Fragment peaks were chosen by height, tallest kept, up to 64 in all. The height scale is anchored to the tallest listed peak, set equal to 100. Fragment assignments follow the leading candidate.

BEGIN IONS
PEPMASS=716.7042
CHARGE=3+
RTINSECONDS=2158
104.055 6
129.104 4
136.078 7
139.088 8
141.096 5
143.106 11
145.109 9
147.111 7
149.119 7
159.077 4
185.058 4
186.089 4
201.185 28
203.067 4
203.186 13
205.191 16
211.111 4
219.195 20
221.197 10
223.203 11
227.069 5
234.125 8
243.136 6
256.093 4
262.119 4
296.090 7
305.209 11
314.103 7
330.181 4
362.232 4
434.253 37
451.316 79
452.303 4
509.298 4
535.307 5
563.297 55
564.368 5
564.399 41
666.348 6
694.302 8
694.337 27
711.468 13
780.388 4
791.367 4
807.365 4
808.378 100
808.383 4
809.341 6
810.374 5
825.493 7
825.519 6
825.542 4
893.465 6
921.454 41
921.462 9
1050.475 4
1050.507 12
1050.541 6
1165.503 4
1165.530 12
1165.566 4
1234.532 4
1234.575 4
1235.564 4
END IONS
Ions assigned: 104.055 [immonium M] | 159.077 [int(SA)] | 203.067 [int(DS)] | 234.125 [int(NF-CO)] | 262.119 [int(NF)] | 305.209 [intact tag] | 434.253 [b1] | 451.316 [y1] | 535.307 [a2] | 563.297 [b2] | 564.399 [y2] | 666.348 [a3] | 694.337 [b3] | 711.468 [y3] | 780.388 [a4] | 808.383 [b4] | 825.519 [y4] | 893.465 [a5] | 921.462 [b5] | 1050.507 [b6] | 1165.530 [b7]
Potential peptides:
- (itraq8)-EEMNLEDSANFIK(itraq8) [0.99]
PTMs: an iTRAQ 8-plex tag on the N-terminus and an iTRAQ 8-plex tag on K13
Molecular formula: C79[13C]14H150N22[15N]2O31S
Calculated monoisotopic mass: 2147.1030 Da
Precursor mass error: -5.7 ppm
Cleavages seen: 11 of 12
From protein: Sarcoplasmic/endoplasmic reticulum calcium ATPase 2 (ATP2A2, Q00779)
Location: 573-585
Protein's organism: Felis catus
Order not fixed by the main ion series: S8-A9

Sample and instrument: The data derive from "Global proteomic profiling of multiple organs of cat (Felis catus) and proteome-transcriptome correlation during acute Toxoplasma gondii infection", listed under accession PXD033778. The origin of the sample is Felis catus. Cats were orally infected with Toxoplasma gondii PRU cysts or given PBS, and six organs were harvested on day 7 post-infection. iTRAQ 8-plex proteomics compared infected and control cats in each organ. The sample: time: 7 days post-infection. The peptides result from digestion with trypsin. Which instrument? TripleTOF 5600.